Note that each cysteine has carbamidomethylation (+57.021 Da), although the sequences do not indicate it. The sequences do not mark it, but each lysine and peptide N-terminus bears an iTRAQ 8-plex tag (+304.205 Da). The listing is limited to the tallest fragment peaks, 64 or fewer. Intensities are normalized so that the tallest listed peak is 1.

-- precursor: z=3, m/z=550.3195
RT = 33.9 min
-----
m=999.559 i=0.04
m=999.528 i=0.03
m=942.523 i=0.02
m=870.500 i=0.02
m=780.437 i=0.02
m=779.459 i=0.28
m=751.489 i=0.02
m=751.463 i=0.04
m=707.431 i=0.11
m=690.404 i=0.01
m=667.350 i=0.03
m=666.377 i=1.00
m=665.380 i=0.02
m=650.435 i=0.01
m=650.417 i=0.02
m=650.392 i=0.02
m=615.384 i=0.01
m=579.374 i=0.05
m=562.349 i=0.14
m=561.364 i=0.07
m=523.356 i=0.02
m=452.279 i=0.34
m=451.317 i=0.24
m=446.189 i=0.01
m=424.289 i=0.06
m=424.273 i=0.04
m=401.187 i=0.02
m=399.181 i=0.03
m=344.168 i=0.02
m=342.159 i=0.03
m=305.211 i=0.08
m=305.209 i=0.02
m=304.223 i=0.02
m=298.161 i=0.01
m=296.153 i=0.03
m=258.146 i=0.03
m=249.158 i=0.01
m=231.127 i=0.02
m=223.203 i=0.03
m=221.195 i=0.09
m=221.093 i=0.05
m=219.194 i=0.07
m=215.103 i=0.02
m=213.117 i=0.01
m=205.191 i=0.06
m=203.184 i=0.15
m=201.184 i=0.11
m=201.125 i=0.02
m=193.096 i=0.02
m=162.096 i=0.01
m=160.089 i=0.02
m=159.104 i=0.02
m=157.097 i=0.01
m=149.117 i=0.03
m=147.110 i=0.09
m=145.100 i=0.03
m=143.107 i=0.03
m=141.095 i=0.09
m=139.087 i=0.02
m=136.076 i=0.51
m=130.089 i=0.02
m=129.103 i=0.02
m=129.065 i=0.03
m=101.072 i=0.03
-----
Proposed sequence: FVDLYGAQK
Match confidence: 99%
Alternative assignments: none in contention
Monoisotopic mass: 1647.9446 Da; Precursor mass error: -4.8 ppm; Share of listed intensity explained: 70%; Backbone bonds with an ion: 7 of 8; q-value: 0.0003; Measured neutral mass: 1647.937 Da; Stretches of unproven order: V2-D3
Peaks accounted for:
451.32: y1
579.37: y2
650.42: y3
707.43: y4
870.50: y5
452.28: b1
666.38: b3
779.46: b4
942.52: b5
999.56: b6
561.36: y2-H2O
562.35: y2-NH3
690.40: y4-NH3
424.29: a1
523.36: a2
751.46: a4
129.07: int GA
193.10: int YG-CO
215.10: int VD
221.09: int YG
101.07: immonium Q
136.08: immonium Y
305.21: intact tag

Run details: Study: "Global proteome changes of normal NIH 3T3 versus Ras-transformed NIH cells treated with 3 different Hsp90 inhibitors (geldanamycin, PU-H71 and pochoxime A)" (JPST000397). Sample: Mus musculus. The sample: material: cultured fibroblast cells; time: 24 h treatment; medium: DMEM with 10% fetal bovine serum; mixed in run: normal NIH-3T3 and Ras-transformed NIH-3T3 cells treated with vehicle (DMSO), geldanamycin, PU-H71 or pochoxime A. Enzyme: trypsin. Spectrometer: TripleTOF 5600.